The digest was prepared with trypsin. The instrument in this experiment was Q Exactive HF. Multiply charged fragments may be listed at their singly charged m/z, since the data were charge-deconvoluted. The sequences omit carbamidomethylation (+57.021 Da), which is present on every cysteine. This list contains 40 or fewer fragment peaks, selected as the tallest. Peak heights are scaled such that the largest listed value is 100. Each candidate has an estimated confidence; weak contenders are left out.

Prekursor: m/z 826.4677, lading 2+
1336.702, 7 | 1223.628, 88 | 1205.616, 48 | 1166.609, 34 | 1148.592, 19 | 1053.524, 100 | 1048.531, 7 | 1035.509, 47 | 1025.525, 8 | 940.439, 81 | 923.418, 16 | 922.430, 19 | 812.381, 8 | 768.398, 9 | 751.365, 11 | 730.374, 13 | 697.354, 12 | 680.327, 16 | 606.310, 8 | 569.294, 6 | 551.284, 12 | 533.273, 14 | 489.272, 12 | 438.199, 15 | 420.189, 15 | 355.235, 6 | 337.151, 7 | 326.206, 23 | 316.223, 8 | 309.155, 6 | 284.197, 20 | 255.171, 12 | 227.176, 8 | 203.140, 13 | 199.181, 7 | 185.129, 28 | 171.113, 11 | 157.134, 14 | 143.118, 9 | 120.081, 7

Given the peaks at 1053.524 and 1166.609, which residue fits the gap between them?
Here the gap is 113.085, a match for leucine or isoleucine (L/I) with its residue mass of 113.084.

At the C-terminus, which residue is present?
L/I (leucine or isoleucine).

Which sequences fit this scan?
QPGATLEAGDILGILAL
Estimated confidence: 99%

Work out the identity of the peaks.
143.12: internal-LG-28, 171.11: internal-LG, 185.13: y2-18, 199.18: internal-IL-28, 203.14: y2, 227.18: internal-IL, 284.20: internal-ILG, 316.22: y3, 337.15: b4-17, 355.24: internal-GILA, 438.20: b5-17, 551.28: b6-17, 569.29: internal-PGATLE, 680.33: b7-17, 697.35: b7, 751.37: b8-17, 768.40: b8, 922.43: b10-18, 923.42: b10-17, 940.44: b10, 1025.53: a11, 1035.51: b11-18, 1053.52: b11, 1148.59: b12-18, 1166.61: b12, 1205.62: b13-18, 1223.63: b13

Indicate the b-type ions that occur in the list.
b7, b8, b10, b11, b12 and b13.

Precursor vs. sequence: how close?
m/z (calc) = 826.4669; error = +1.0 ppm.

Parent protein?
Biotin carboxylase (SMACR_09567, A0A8S8ZG96), residues 745 to 761.

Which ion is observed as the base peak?
For m/z 1053.524, the assignment is b11: the first 11 residues (QPGATLEAGDI), charge 1+.